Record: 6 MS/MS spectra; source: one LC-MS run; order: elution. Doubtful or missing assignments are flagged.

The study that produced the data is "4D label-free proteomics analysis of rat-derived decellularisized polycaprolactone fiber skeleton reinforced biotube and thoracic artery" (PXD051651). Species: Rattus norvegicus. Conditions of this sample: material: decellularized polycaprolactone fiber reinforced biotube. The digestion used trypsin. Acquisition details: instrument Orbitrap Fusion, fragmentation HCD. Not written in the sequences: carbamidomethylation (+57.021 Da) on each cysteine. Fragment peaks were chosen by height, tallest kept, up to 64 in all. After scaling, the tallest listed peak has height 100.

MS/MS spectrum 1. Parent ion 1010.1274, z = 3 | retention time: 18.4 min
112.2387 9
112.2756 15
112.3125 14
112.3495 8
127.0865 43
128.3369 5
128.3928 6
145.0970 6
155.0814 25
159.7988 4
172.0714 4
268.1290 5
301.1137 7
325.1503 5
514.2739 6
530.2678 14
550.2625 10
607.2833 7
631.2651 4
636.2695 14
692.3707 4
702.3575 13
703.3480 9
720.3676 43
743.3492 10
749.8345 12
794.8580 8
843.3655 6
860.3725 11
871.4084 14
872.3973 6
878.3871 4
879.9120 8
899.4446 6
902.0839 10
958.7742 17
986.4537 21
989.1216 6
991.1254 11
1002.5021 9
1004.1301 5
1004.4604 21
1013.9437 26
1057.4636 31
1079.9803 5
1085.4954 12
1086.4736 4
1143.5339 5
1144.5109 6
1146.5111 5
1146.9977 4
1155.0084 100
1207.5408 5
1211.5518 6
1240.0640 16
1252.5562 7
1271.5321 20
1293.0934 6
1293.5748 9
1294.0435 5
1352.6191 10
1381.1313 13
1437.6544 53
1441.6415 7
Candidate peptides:
  GPP[+15.9949]GPQGLPGQP[+15.9949]GTAGEP[+15.9949]GRDGNPGSDGQP[+15.9949]GR, outside chance
  GPP[+15.9949]GPQGLPGQP[+15.9949]GTAGEP[+15.9949]GRDGNP[+15.9949]GSDGQPGR, outside chance
The doubt is over which residue is modified.
Fragment annotation, assuming the first:
112.2387 9 unknown
112.2756 15 unknown
112.3125 14 unknown
112.3495 8 unknown
127.0865 43 a2
128.3369 5 unknown
128.3928 6 unknown
145.0970 6 unknown
155.0814 25 b2
159.7988 4 unknown
172.0714 4 GN internal
268.1290 5 b3
301.1137 7 DGQ internal
325.1503 5 b4
514.2739 6 unknown
530.2678 14 y5
550.2625 10 b6
607.2833 7 b7
631.2651 4 unknown
636.2695 14 unknown
692.3707 4 a8
702.3575 13 b8-H2O
703.3480 9 unknown
720.3676 43 b8
743.3492 10 unknown
749.8345 12 y15^2
794.8580 8 unknown
843.3655 6 unknown
860.3725 11 unknown
871.4084 14 unknown
872.3973 6 unknown
878.3871 4 y18^2
879.9120 8 unknown
899.4446 6 unknown
902.0839 10 unknown
958.7742 17 y30^3
986.4537 21 b21^2
989.1216 6 unknown
991.1254 11 y31^3
1002.5021 9 b11
1004.1301 5 prec-H2O^3
1004.4604 21 prec-NH3^3
1013.9437 26 y21^2
1057.4636 31 y11
1079.9803 5 unknown
1085.4954 12 unknown
1086.4736 4 unknown
1143.5339 5 unknown
1144.5109 6 unknown
1146.5111 5 unknown
1146.9977 4 unknown
1155.0084 100 y24^2
1207.5408 5 unknown
1211.5518 6 y25^2
1240.0640 16 y26^2
1252.5562 7 unknown
1271.5321 20 unknown
1293.0934 6 unknown
1293.5748 9 unknown
1294.0435 5 unknown
1352.6191 10 y28^2
1381.1313 13 y29^2
1437.6544 53 y30^2
1441.6415 7 unknown

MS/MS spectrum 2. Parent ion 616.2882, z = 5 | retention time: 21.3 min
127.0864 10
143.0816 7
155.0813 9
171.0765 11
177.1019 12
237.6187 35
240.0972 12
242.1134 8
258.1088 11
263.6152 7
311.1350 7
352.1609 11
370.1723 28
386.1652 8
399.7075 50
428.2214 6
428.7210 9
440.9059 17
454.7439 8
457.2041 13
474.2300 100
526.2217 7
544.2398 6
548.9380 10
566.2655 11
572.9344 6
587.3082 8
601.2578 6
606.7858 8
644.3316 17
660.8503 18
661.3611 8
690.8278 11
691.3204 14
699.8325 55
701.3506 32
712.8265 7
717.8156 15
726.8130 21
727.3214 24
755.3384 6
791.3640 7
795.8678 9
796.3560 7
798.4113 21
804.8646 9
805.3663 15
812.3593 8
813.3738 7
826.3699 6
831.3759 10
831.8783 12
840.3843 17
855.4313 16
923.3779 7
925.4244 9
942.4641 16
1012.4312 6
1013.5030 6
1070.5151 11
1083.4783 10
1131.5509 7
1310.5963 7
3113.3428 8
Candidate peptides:
  GPSGAP[+15.9949]GP[+15.9949]DGNKGEAGAVGAP[+15.9949]GSAGASGPGGLP[+15.9949]GER, outside chance
  GP[+15.9949]SGAP[+15.9949]GPDGNKGEAGAVGAP[+15.9949]GSAGASGPGGLP[+15.9949]GER, outside chance
The doubt is over which residue is modified.
Fragment annotation, assuming the first:
127.0864 10 a2
143.0816 7 P[+15.9949]G-CO internal
155.0813 9 b2
171.0765 11 P[+15.9949]G internal
177.1019 12 unknown
237.6187 35 y4^2
240.0972 12 GEA-H2O internal
242.1134 8 b3
258.1088 11 GEA internal
263.6152 7 unknown
311.1350 7 unknown
352.1609 11 b5-H2O
370.1723 28 b5
386.1652 8 P[+15.9949]GSAG internal
399.7075 50 y8^2
428.2214 6 y9^2
428.7210 9 unknown
440.9059 17 unknown
454.7439 8 unknown
457.2041 13 y4-NH3
474.2300 100 y4
526.2217 7 unknown
544.2398 6 unknown
548.9380 10 unknown
566.2655 11 unknown
572.9344 6 unknown
587.3082 8 y5
601.2578 6 unknown
606.7858 8 unknown
644.3316 17 y6
660.8503 18 unknown
661.3611 8 unknown
690.8278 11 y16-H2O^2
691.3204 14 y16-NH3^2
699.8325 55 y16^2
701.3506 32 y7
712.8265 7 unknown
717.8156 15 b17-H2O^2
726.8130 21 b17^2
727.3214 24 b17^2 iso1
755.3384 6 unknown
791.3640 7 unknown
795.8678 9 b19-H2O^2
796.3560 7 b19-NH3^2
798.4113 21 y8
804.8646 9 b19^2
805.3663 15 b19^2 iso1
812.3593 8 unknown
813.3738 7 unknown
826.3699 6 unknown
831.3759 10 b20-H2O^2
831.8783 12 b20-NH3^2
840.3843 17 b20^2
855.4313 16 y9
923.3779 7 unknown
925.4244 9 b22^2
942.4641 16 y10
1012.4312 6 unknown
1013.5030 6 y11
1070.5151 11 y12
1083.4783 10 unknown
1131.5509 7 unknown
1310.5963 7 unknown
3113.3428 8 unknown

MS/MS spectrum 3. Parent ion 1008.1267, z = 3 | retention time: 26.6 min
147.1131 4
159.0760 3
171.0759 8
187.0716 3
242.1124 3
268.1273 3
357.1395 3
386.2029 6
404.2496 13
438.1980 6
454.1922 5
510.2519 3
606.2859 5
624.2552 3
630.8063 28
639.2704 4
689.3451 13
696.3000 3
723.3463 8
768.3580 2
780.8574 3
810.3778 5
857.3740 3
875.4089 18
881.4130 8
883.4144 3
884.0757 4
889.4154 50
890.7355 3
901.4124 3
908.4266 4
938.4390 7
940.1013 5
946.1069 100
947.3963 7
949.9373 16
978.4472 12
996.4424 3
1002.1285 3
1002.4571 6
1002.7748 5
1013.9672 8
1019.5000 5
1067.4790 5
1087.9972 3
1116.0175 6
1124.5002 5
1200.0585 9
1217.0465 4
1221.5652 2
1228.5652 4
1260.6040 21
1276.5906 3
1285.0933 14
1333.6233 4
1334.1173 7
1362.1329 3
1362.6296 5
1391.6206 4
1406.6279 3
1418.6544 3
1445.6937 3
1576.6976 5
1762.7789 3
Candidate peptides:
  GEP[+15.9949]GPP[+15.9949]GPAGFAGP[+15.9949]P[+15.9949]GADGQP[+15.9949]GAKGEP[+15.9949]GDTGVK, uncertain
Fragment annotation:
147.1131 4 y1
159.0760 3 a2
171.0759 8 unknown
187.0716 3 b2
242.1124 3 AGP[+15.9949] internal
268.1273 3 P[+15.9949]GP internal
357.1395 3 b4
386.2029 6 AKGE internal
404.2496 13 y4
438.1980 6 P[+15.9949]GPP[+15.9949]G internal
454.1922 5 b5
510.2519 3 unknown
606.2859 5 unknown
624.2552 3 b7
630.8063 28 unknown
639.2704 4 unknown
689.3451 13 y7
696.3000 3 unknown
723.3463 8 unknown
768.3580 2 unknown
780.8574 3 unknown
810.3778 5 unknown
857.3740 3 unknown
875.4089 18 y9
881.4130 8 unknown
883.4144 3 unknown
884.0757 4 unknown
889.4154 50 unknown
890.7355 3 unknown
901.4124 3 unknown
908.4266 4 y30^3
938.4390 7 unknown
940.1013 5 unknown
946.1069 100 y31^3
947.3963 7 unknown
949.9373 16 y20^2
978.4472 12 y21^2
996.4424 3 b11
1002.1285 3 prec-H2O^3
1002.4571 6 prec-NH3^3
1002.7748 5 unknown
1013.9672 8 y22^2
1019.5000 5 unknown
1067.4790 5 b12
1087.9972 3 unknown
1116.0175 6 y24^2
1124.5002 5 b13
1200.0585 9 y26^2
1217.0465 4 unknown
1221.5652 2 unknown
1228.5652 4 y27^2
1260.6040 21 unknown
1276.5906 3 y28-NH3^2
1285.0933 14 y28^2
1333.6233 4 y29^2
1334.1173 7 y29^2 iso1
1362.1329 3 y30^2
1362.6296 5 y30^2 iso1
1391.6206 4 unknown
1406.6279 3 unknown
1418.6544 3 y31^2
1445.6937 3 unknown
1576.6976 5 unknown
1762.7789 3 unknown

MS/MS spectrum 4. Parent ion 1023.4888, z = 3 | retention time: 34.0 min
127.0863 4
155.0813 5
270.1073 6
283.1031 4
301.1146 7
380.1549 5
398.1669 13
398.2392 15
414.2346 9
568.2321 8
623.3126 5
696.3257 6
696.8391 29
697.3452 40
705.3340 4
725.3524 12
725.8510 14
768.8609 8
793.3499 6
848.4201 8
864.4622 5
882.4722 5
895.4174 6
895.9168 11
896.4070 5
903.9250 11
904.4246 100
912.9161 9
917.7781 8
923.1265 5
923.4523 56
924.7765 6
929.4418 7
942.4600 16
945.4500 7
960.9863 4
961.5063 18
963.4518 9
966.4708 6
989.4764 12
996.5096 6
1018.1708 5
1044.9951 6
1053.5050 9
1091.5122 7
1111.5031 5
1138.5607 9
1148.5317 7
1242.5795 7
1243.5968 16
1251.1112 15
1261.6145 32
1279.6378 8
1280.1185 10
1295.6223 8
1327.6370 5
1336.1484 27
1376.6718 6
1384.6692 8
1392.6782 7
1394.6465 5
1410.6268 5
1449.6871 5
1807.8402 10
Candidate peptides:
  GDAGPP[+15.9949]GPQGLQGIP[+15.9949]GTSGPP[+15.9949]GENGKP[+15.9949]GEPGPK, favoured
  GDAGPP[+15.9949]GPQGLQGIP[+15.9949]GTSGPP[+15.9949]GENGKPGEP[+15.9949]GPK, outside chance
The doubt is over which residue is modified.
Fragment annotation, assuming the first:
127.0863 4 GP-CO internal
155.0813 5 GP internal
270.1073 6 unknown
283.1031 4 b4-H2O
301.1146 7 b4
380.1549 5 b5-H2O
398.1669 13 b5
398.2392 15 y4
414.2346 9 unknown
568.2321 8 b7
623.3126 5 unknown
696.3257 6 unknown
696.8391 29 y14^2
697.3452 40 y7
705.3340 4 unknown
725.3524 12 y15^2
725.8510 14 y15^2 iso1
768.8609 8 y16^2
793.3499 6 b9
848.4201 8 unknown
864.4622 5 y9-H2O
882.4722 5 y9
895.4174 6 y19-H2O^2
895.9168 11 y19-NH3^2
896.4070 5 unknown
903.9250 11 unknown
904.4246 100 y19^2
912.9161 9 unknown
917.7781 8 unknown
923.1265 5 unknown
923.4523 56 unknown
924.7765 6 unknown
929.4418 7 unknown
942.4600 16 y30^3
945.4500 7 b11-H2O
960.9863 4 unknown
961.5063 18 unknown
963.4518 9 b11
966.4708 6 unknown
989.4764 12 y21^2
996.5096 6 y10
1018.1708 5 unknown
1044.9951 6 y22-NH3^2
1053.5050 9 y22^2
1091.5122 7 b12
1111.5031 5 unknown
1138.5607 9 y24^2
1148.5317 7 b13
1242.5795 7 unknown
1243.5968 16 b14-H2O
1251.1112 15 y26^2
1261.6145 32 b14
1279.6378 8 y27^2
1280.1185 10 unknown
1295.6223 8 y13
1327.6370 5 y28-NH3^2
1336.1484 27 y28^2
1376.6718 6 unknown
1384.6692 8 unknown
1392.6782 7 y14
1394.6465 5 unknown
1410.6268 5 unknown
1449.6871 5 y15
1807.8402 10 y19

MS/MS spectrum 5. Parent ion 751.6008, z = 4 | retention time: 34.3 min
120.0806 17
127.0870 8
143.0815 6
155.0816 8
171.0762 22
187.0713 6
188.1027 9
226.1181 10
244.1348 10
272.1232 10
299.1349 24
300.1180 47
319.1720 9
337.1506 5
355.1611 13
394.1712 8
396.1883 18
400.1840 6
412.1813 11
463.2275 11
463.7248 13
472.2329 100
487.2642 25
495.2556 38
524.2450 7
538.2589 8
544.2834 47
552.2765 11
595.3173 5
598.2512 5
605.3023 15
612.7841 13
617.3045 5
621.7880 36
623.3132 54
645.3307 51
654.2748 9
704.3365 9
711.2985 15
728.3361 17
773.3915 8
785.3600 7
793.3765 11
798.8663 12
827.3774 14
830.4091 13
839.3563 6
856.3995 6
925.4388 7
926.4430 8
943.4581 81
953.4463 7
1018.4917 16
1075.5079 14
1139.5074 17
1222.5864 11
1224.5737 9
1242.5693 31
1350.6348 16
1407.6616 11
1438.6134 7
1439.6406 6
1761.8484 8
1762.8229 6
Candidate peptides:
  GPP[+15.9949]GAVGAP[+15.9949]GPQGFQGPAGEP[+15.9949]GEP[+15.9949]GQTGPAGSR, favoured
  GP[+15.9949]PGAVGAP[+15.9949]GPQGFQGPAGEP[+15.9949]GEP[+15.9949]GQTGPAGSR, outside chance
The doubt is over which residue is modified.
Fragment annotation, assuming the first:
120.0806 17 imm. F
127.0870 8 a2
143.0815 6 P[+15.9949]G-CO internal
155.0816 8 b2
171.0762 22 P[+15.9949]G internal
187.0713 6 GE internal
188.1027 9 unknown
226.1181 10 PQ internal
244.1348 10 y5^2
272.1232 10 unknown
299.1349 24 P[+15.9949]GQ internal
300.1180 47 GEP[+15.9949] internal
319.1720 9 y3
337.1506 5 unknown
355.1611 13 PAGE internal
394.1712 8 unknown
396.1883 18 b5
400.1840 6 P[+15.9949]GQT internal
412.1813 11 unknown
463.2275 11 y10-H2O^2
463.7248 13 y10-NH3^2
472.2329 100 y10^2
487.2642 25 y5
495.2556 38 b6
524.2450 7 unknown
538.2589 8 unknown
544.2834 47 y6
552.2765 11 b7
595.3173 5 a8
598.2512 5 unknown
605.3023 15 b8-H2O
612.7841 13 y13-H2O^2
617.3045 5 unknown
621.7880 36 y13^2
623.3132 54 b8
645.3307 51 y7
654.2748 9 unknown
704.3365 9 unknown
711.2985 15 unknown
728.3361 17 unknown
773.3915 8 y8
785.3600 7 unknown
793.3765 11 b10
798.8663 12 y17^2
827.3774 14 y18^2
830.4091 13 y9
839.3563 6 unknown
856.3995 6 unknown
925.4388 7 y10-H2O
926.4430 8 unknown
943.4581 81 y10
953.4463 7 unknown
1018.4917 16 b12
1075.5079 14 b13
1139.5074 17 unknown
1222.5864 11 b14
1224.5737 9 unknown
1242.5693 31 y13
1350.6348 16 b15
1407.6616 11 b16
1438.6134 7 unknown
1439.6406 6 unknown
1761.8484 8 unknown
1762.8229 6 unknown

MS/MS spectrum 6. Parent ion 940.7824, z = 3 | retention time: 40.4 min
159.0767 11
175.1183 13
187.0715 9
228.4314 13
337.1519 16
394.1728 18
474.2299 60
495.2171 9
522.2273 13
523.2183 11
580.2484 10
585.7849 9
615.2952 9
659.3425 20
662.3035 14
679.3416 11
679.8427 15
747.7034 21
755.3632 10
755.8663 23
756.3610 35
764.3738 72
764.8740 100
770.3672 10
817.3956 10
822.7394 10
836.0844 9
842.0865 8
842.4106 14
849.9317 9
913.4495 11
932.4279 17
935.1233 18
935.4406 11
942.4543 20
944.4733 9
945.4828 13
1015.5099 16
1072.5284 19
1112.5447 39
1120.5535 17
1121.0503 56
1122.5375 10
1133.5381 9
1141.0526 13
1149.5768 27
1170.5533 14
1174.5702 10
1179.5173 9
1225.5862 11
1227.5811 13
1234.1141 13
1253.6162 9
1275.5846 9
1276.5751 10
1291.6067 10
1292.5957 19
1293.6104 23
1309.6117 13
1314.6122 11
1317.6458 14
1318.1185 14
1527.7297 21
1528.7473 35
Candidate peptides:
  GEQGPAGPPGFQGLP[+15.9949]GPSGTAGEVGKP[+15.9949]GER, outside chance
Fragment annotation:
159.0767 11 a2
175.1183 13 y1
187.0715 9 b2
228.4314 13 unknown
337.1519 16 unknown
394.1728 18 unknown
474.2299 60 y4
495.2171 9 unknown
522.2273 13 b6-H2O
523.2183 11 b6-NH3
580.2484 10 unknown
585.7849 9 unknown
615.2952 9 unknown
659.3425 20 y6
662.3035 14 unknown
679.3416 11 y14^2
679.8427 15 y14^2 iso1
747.7034 21 unknown
755.3632 10 y16-H2O^2
755.8663 23 y16-NH3^2
756.3610 35 y16-NH3^2 iso1
764.3738 72 y16^2
764.8740 100 y16^2 iso1
770.3672 10 unknown
817.3956 10 unknown
822.7394 10 unknown
836.0844 9 unknown
842.0865 8 unknown
842.4106 14 unknown
849.9317 9 unknown
913.4495 11 y19^2
932.4279 17 unknown
935.1233 18 prec-NH3^3
935.4406 11 unknown
942.4543 20 unknown
944.4733 9 y9
945.4828 13 unknown
1015.5099 16 y10
1072.5284 19 unknown
1112.5447 39 y23^2
1120.5535 17 unknown
1121.0503 56 unknown
1122.5375 10 unknown
1133.5381 9 unknown
1141.0526 13 y24^2
1149.5768 27 unknown
1170.5533 14 unknown
1174.5702 10 unknown
1179.5173 9 unknown
1225.5862 11 unknown
1227.5811 13 unknown
1234.1141 13 unknown
1253.6162 9 y27^2
1275.5846 9 b14-H2O
1276.5751 10 b14-NH3
1291.6067 10 unknown
1292.5957 19 unknown
1293.6104 23 b14
1309.6117 13 unknown
1314.6122 11 b29-H2O^2
1317.6458 14 y28^2
1318.1185 14 unknown
1527.7297 21 y16
1528.7473 35 unknown